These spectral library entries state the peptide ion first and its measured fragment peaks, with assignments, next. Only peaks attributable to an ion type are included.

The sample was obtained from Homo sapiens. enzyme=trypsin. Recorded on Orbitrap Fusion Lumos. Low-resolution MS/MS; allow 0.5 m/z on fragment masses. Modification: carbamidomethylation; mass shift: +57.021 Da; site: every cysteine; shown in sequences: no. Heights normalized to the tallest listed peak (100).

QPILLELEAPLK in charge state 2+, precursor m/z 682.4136
129.2 13% "y(1)-H2O"
130.1 14% "y(1)-NH3"
147.1 15% "y(1)"
208.1 20% "b(2)-H2O"
339.2 16% "b(3)"
357.3 60% "y(3)"
358.2 12% "y(3) M+1"
428.3 37% "y(4)"
435.2 34% "b(4)-NH3"
670.4 18% "y(6)"
673.4 100% "prec-H2O^2+"
781.5 12% "y(7)-H2O"
799.4 73% "y(7)"
800.4 17% "y(7) M+1"
912.5 42% "y(8)"
913.5 21% "y(8) M+1"
918.5 30% "b(8)-H2O"
989.5 27% "b(9)-H2O"
1025.6 19% "y(9)"
1026.6 16% "y(9) M+1"
1138.7 17% "y(10)"
Confidence in the match: high, 99%

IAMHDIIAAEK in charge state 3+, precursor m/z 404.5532
129.2 73% "y(1)-H2O"
147.2 83% "y(1)"
157.1 35% "a(2)"
185.2 25% "b(2)"
227.1 28% "b(4)^2+"
276.1 32% "y(2)"
347.3 41% "y(3)"
418.2 52% "y(4)"
448.9 100% "y(8)^2+"
531.3 29% "y(5)"
550.3 22% "y(10)^2+ or b(5)-H2O"
568.2 57% "b(5)"
569.3 28% "b(5) M+1"
644.4 18% "y(6)"
681.3 25% "b(6)"
759.3 40% "y(7)"
Confidence in the match: high, 99%